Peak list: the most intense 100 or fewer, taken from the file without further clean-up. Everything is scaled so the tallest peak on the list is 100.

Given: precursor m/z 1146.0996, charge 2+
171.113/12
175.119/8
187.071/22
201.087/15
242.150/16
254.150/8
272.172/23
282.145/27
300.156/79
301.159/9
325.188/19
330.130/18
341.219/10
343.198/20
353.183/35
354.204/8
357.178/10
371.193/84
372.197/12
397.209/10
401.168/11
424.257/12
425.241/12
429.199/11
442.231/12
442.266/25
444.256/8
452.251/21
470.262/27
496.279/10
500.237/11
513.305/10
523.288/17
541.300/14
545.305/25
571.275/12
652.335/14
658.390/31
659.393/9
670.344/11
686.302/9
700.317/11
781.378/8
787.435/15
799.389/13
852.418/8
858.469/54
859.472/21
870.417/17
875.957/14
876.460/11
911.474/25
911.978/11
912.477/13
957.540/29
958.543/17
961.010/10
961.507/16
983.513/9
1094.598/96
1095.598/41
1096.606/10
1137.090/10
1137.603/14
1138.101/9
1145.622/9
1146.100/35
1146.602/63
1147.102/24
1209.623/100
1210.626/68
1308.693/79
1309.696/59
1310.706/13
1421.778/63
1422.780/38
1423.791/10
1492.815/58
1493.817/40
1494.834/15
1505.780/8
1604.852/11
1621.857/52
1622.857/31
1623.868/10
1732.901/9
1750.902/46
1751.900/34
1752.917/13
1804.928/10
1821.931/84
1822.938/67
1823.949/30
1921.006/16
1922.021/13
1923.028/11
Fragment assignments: 175.119 -> y1 +R, 272.172 -> y2 +P, 444.256 -> y4 +AT, 545.305 -> y5 +T, 658.390 -> y6 +L, 787.435 -> y7 +E, 858.469 -> y8 +A, 957.540 -> y9 +V, 1094.598 -> y10 +H, 1209.623 -> y11 +D, 1308.693 -> y12 +V, 1421.778 -> y13 +L, 1492.815 -> y14 +A, 1621.857 -> y15 +E, 1750.902 -> y16 +E, 875.957 -> y16²⁺, 1821.931 -> y17 +A, 911.474 -> y17²⁺, 1921.006 -> y18 +V, 961.010 -> y18²⁺, 187.071 -> b2 +EG, 300.156 -> b3 +L, 371.193 -> b4 +A, 470.262 -> b5 +V, 541.300 -> b6 +A, 670.344 -> b7 +E, 799.389 -> b8 +E, 870.417 -> b9 +A, 983.513 -> b10 +L, 1732.901 -> y16-H2O, 282.145 -> b3-H2O, 353.183 -> b4-H2O, 452.251 -> b5-H2O, 523.288 -> b6-H2O, 652.335 -> b7-H2O, 781.378 -> b8-H2O, 852.418 -> b9-H2O, 343.198 -> a4, 442.266 -> a5, 513.305 -> a6, 1137.090 -> parent-H2O²⁺, 1146.100 -> parent²⁺, 171.113 -> int. GL, 201.087 -> int. AE, 242.150 -> int. GLA, 330.130 -> int. AEE, 341.219 -> int. GLAV, 401.168 -> int. AEEA, 429.199 -> int. VAEE, 301.159 -> b3 M+1, 372.197 -> b4 M+1, 659.393 -> y6 M+1, 859.472 -> y8 M+1, 876.460 -> y16²⁺ M+1, 911.978 -> y17²⁺ M+1, 912.477 -> y17²⁺ M+2, 958.543 -> y9 M+1, 961.507 -> y18²⁺ M+1, 1095.598 -> y10 M+1, 1096.606 -> y10 M+2, 1146.602 -> parent²⁺ M+1, 1147.102 -> parent²⁺ M+2, 1210.626 -> y11 M+1, 1309.696 -> y12 M+1, 1310.706 -> y12 M+2, 1422.780 -> y13 M+1, 1423.791 -> y13 M+2, 1493.817 -> y14 M+1, 1622.857 -> y15 M+1, 1623.868 -> y15 M+2, 1751.900 -> y16 M+1, 1752.917 -> y16 M+2, 1822.938 -> y17 M+1, 1823.949 -> y17 M+2, 1922.021 -> y18 M+1, 1923.028 -> y18 M+2
Assignment: EGLAVAEEALVDHVAELTATPR (prob. 0.99)
Modifications: none | Molecular formula: C99H163N27O35 | Error: +1.8 ppm | Intensity explained: 91% | Cleavages seen: 19 of 21 | From protein: Unconventional myosin-Ig (MYO1G, B0I1T2) | Protein's organism: Homo sapiens | Stretches of unproven order: E1-G2, A19-T20

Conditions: Sample: Homo sapiens. Sample conditions: clinical group: histologically normal; time: adult; material: natural killer cells; extract: SDS-PAGE gel protein fractionation; method: gel fractionation, LTQ Orbitrap Elite; fraction: 07. The digestion used trypsin. Spectra were acquired by HCD fragmentation.